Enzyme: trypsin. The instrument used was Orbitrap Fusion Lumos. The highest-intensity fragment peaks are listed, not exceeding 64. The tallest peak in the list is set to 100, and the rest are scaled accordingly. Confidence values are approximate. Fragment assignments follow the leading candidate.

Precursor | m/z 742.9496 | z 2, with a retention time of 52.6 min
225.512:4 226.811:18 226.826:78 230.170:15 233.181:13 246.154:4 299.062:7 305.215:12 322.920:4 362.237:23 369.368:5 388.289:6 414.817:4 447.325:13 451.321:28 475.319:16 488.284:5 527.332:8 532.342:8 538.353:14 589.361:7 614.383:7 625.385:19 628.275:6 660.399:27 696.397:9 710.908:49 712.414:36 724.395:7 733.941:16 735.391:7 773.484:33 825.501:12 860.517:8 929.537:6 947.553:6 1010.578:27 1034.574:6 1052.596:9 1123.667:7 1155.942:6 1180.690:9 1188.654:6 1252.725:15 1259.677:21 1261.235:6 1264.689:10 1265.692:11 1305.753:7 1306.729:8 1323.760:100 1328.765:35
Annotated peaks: intact tag at 305.215; b1 at 362.237; a2 at 447.325; y1 at 451.321; b2 at 475.319; b3 at 532.342; y2 at 538.353; b4 at 589.361; y3 at 625.385; b5 at 660.399; y4 at 712.414; precursor-H2O²⁺ at 733.941; b6 at 773.484; y5 at 825.501; b7 at 860.517; b8-H2O at 929.537; b8 at 947.553; y8 at 1010.578; b9 at 1034.574; y9 at 1123.667
Top hit: (tmtpro)-GIGGAISSSK(tmtpro)
Estimated confidence: secure, 99%
Alternative assignments: none close
Modified residues: a TMTpro tag on the N-terminus and a TMTpro tag on K10
Formula: C52[13C]14H115N13[15N]4O20
Calculated mass: 1483.8855 Da
Mass error: -0.6 ppm
Backbone bonds with an ion: 9 of 9
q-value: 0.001
Termini: one end was not made by the enzyme